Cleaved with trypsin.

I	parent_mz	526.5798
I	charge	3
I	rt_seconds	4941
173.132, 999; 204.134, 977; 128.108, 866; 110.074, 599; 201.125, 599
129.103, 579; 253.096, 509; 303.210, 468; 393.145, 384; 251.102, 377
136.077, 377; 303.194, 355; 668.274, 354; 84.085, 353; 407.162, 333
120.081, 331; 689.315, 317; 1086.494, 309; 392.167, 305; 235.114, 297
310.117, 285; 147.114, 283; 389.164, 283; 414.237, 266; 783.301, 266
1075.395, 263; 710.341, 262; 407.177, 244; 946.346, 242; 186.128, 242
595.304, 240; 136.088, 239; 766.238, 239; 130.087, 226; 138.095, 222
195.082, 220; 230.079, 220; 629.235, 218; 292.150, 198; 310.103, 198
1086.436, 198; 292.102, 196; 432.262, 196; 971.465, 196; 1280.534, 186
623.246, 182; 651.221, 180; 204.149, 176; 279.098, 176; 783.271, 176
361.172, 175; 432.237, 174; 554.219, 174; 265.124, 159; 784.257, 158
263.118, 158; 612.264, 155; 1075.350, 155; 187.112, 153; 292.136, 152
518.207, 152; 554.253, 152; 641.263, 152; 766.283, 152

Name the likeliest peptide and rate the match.
VTPGHDFNDYEVGK (prob. 99%)

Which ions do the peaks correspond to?
173.132 is a2; 204.134 is y2; 110.074 is imm(H); 201.125 is b2; 129.103 is y1-H2O; 303.210 is y3; 393.145 is int. NDY; 136.077 is imm(Y); 120.081 is imm(F); 689.315 is y12²⁺; 1086.494 is y9; 310.117 is int. GHD; 147.114 is y1; 414.237 is y4-H2O; 710.341 is y6; 595.304 is y5; 130.087 is y1-NH3; 971.465 is y8; 1280.534 is y11; 432.237 is y4; 612.264 is y10²⁺; 187.112 is y2-NH3